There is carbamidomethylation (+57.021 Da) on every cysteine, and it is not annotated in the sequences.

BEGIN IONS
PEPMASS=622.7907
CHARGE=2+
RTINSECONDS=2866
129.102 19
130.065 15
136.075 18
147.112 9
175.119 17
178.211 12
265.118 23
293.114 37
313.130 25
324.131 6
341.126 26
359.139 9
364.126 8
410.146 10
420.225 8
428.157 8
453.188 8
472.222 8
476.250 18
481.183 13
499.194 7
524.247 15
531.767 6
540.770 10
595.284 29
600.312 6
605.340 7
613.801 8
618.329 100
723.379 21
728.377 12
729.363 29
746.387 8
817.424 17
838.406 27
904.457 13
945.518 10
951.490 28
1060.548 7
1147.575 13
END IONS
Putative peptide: N(-17.03)GWSAQPTCIK
Reliability: medium
Measured neutral mass: 1243.567 Da
Peak labels: y1-H2O at 129.102, y1 at 147.112, a3 at 313.130, b3 at 341.126, int PTC at 359.139, b4-H2O at 410.146, y3 at 420.225, b4 at 428.157, int PTCI at 472.222, b5-H2O at 481.183, b5 at 499.194, y5-H2O at 600.312, y5 at 618.329, y6-H2O at 728.377, y6-NH3 at 729.363, y6 at 746.387, y7 at 817.424, y8 at 904.457

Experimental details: Source species: Macaca mulatta. Recorded for this sample: material: depleted plasma; health: cortical injury of primary motor cortex; time: 14 days after injury (before second infusion). Cleavage enzyme: trypsin. Note that the data were acquired on Orbitrap Fusion Lumos with HCD fragmentation.